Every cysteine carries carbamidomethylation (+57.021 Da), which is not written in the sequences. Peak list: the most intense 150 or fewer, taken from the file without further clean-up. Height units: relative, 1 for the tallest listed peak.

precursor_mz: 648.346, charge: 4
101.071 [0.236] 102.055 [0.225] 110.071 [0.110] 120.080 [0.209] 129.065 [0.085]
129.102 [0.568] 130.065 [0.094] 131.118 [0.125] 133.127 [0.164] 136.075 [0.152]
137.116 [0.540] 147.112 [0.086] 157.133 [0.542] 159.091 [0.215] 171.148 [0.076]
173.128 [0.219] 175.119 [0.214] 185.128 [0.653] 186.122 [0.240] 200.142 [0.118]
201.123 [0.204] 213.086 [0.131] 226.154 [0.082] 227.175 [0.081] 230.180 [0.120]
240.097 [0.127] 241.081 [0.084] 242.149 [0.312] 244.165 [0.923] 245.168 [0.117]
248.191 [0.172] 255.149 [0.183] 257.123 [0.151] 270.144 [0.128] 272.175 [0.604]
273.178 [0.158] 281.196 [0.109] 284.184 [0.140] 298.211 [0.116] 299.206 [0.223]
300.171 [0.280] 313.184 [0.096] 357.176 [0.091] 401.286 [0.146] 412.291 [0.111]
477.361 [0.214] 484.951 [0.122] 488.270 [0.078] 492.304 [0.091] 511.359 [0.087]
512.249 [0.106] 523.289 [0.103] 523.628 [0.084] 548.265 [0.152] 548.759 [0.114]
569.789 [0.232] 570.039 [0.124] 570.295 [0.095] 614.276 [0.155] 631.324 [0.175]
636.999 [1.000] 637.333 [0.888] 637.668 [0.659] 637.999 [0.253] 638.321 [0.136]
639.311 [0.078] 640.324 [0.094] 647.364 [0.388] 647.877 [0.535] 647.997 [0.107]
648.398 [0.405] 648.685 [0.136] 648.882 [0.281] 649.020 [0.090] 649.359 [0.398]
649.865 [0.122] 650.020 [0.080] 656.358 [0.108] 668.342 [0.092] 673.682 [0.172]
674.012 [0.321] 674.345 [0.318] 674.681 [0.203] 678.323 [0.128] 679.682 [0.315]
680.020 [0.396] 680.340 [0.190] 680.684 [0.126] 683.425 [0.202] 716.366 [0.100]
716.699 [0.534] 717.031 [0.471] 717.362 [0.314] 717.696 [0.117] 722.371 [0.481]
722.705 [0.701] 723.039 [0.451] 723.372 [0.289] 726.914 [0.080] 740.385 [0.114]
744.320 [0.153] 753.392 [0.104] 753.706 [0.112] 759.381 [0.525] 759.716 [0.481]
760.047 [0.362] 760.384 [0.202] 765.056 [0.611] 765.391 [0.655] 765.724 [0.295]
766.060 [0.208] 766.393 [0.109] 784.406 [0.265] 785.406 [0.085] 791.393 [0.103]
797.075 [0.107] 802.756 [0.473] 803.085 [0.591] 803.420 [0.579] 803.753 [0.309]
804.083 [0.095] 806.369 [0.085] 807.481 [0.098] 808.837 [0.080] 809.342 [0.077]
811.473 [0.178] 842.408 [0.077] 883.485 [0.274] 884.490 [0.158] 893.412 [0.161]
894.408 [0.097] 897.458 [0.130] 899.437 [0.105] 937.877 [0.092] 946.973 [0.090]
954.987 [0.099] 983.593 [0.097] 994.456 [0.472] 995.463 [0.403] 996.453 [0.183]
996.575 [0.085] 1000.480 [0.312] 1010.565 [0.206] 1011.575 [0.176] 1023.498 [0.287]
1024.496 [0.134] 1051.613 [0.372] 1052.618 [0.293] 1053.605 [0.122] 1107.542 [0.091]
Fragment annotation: 175.119: y1; 401.286: y3; 726.914: y12++; 484.951: y12+++; 523.289: y13+++; 954.987: y16++; 636.999: y16+++; 679.682: y17+++; 722.371: y18+++; 765.056: y19+++; 802.756: y20+++; 185.128: b2; 298.211: b3; 1023.498: b9; 897.458: y15-H2O++; 157.133: a2; 357.176: internal QDL; 101.071: imm. Q; 102.055: imm. E; 523.628: y13+++ 13C; 637.333: y16+++ 13C; 637.668: y16+++ 13C2; 637.999: y16+++ 13C3; 680.020: y17+++ 13C; 722.705: y18+++ 13C; 723.039: y18+++ 13C2; 723.372: y18+++ 13C3; 765.391: y19+++ 13C; 765.724: y19+++ 13C2; 766.060: y19+++ 13C3; 803.085: y20+++ 13C; 803.420: y20+++ 13C2; 803.753: y20+++ 13C3; 1024.496: b9 13C
Peptide matches:
#1 ALLQQQPEDDSKRSPRPQDLIR, strong, 90%
Chemical formula: C109H184N36O37; Explained intensity: 35%; Source protein: Signal recognition particle subunit SRP68 (SRP68, Q9UHB9); Protein's organism: Homo sapiens; Observed mass: 2589.355 Da; Residues the ladder does not order: A1-L2, P7-D9, S11-D19
Probable co-eluting peptide: WLTSQTCEIR (2+), giving 300.171: b2; 678.323: y5; 893.412: y7; 994.456: y8; 1107.542: y9

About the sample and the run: The specimen is from Homo sapiens. Experimental condition: extract: whole proteome; method: triplex SILAC (light/medium/heavy), basic reversed-phase fractionation, Q Exactive; silac mix: light lenalidomide 1 uM, medium lenalidomide 10 uM, heavy DMSO; fraction: 06. The protease here was trypsin. Fragment ions were generated by HCD.